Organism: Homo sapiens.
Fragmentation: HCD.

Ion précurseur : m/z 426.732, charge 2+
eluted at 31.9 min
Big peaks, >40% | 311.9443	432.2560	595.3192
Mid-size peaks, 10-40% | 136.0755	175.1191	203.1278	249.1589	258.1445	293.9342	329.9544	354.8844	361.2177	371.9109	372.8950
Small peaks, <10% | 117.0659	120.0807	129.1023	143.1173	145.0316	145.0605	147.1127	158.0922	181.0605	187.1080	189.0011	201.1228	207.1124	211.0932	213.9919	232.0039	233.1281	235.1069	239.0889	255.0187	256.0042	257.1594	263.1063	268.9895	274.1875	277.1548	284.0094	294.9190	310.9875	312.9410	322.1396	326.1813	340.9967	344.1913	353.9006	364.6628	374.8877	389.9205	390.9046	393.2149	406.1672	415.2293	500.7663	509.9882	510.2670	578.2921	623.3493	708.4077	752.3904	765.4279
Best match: SGLYASVR
ID confidence: almost certain
Share of listed intensity explained: 51%
Bonds covered: 7 of 7
Protein match: Centrosomal protein of 162 kDa (CEP162, Q5TB80)
Measured neutral mass: 851.449 Da
Residues whose order the peaks leave open: none
Peaks accounted for: 175.1191 -> y1 | 274.1875 -> y2 | 361.2177 -> y3 | 432.2560 -> y4 | 595.3192 -> y5 | 708.4077 -> y6 | 765.4279 -> y7 | 145.0605 -> b2 | 258.1445 -> b3 | 158.0922 -> y1-NH3 | 257.1594 -> y2-NH3 | 344.1913 -> y3-NH3 | 415.2293 -> y4-NH3 | 578.2921 -> y5-NH3 | 117.0659 -> a2 | 187.1080 -> SV internal | 207.1124 -> YA-CO internal | 235.1069 -> YA internal | 249.1589 -> LY-CO internal | 277.1548 -> LY internal | 322.1396 -> YAS internal | 136.0755 -> immonium Y